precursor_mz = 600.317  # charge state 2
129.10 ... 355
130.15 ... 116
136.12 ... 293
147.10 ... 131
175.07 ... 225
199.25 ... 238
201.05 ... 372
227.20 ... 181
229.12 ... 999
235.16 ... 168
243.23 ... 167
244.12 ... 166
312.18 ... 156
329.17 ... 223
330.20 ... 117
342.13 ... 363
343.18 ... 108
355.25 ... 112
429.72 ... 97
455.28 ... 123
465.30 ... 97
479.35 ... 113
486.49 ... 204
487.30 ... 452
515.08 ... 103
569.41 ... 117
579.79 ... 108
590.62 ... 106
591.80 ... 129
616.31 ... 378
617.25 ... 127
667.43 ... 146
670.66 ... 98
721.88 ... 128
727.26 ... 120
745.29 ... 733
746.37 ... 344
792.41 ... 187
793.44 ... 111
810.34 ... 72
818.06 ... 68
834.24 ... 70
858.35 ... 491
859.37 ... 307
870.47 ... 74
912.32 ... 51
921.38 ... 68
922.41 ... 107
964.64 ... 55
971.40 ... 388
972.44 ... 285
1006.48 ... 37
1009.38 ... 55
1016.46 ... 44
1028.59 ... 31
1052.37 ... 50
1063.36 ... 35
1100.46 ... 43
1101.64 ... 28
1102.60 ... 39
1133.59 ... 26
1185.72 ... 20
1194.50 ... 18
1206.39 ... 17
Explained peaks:
175.07 y1
329.17 y3
487.30 y5
616.31 y6
745.29 y7
858.35 y8
429.72 y8(2+)
971.40 y9
486.49 y9(2+)
1100.46 y10
229.12 b2
342.13 b3
455.28 b4
312.18 y3-NH3
235.16 y5-H2O(2+)
727.26 y7-H2O
201.05 a2
617.25 y6 iso1
746.37 y7 iso1
859.37 y8 iso1
972.44 y9 iso1
1101.64 y10 iso1
Putative peptide: VELLEEGTPGR (confidence 99%)
Mods: none
Chemical formula: C51H86N14O19
Calculated monoisotopic mass: 1198.6194 Da
Cleavages seen: 8 of 10

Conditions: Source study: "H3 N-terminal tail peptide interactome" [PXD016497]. The sample was prepared from Xenopus laevis. Sample details: material: egg extract; extract: biotinylated H3.3 N-terminal tail peptide pull-down, streptavidin beads. The enzyme used for digestion was trypsin. MS/MS on Orbitrap Fusion, fragmentation by HCD. The fragment scans are low resolution (about ±0.5 m/z).